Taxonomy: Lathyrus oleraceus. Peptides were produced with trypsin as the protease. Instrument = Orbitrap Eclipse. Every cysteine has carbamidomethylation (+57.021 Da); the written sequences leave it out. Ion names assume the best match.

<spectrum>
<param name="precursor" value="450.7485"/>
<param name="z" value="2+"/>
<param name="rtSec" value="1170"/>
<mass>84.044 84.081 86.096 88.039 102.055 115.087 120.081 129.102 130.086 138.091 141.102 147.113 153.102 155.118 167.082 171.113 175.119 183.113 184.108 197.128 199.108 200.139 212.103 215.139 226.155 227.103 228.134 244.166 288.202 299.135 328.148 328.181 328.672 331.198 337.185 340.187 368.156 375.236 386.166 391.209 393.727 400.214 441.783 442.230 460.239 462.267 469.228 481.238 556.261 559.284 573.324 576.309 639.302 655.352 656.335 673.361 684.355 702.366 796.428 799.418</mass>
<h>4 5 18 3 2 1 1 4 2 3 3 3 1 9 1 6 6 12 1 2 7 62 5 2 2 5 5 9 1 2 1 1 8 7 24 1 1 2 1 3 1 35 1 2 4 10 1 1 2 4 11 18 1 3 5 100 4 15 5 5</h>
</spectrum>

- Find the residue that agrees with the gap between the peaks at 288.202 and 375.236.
  Peak-to-peak difference 87.034; matches serine (S), residue mass 87.032.

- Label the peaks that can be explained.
  175.119	y1 +R
288.202	y2 +I
375.236	y3 +S
462.267	y4 +S
576.309	y5 +N
673.361	y6 +P
337.185	y6(2+)
393.727	y7(2+) +L
228.134	b2 +NL
559.284	y5-17
655.352	y6-18
656.335	y6-17
328.181	y6-18(2+)
328.672	y6-17(2+)
200.139	a2
184.108	internal-PN-28
212.103	internal-PN
299.135	internal-PNS
386.166	internal-PNSS
86.096	immonium L/I

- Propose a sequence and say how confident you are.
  {"NLPNSSIR": "confident, 99%"}
Likely also present: TPELESPK (2+), giving y1 147.113, b2 199.108, y2 244.166, b3 328.148, y3 331.198, y4 460.239, y5 573.324, y6 702.366, y7 799.418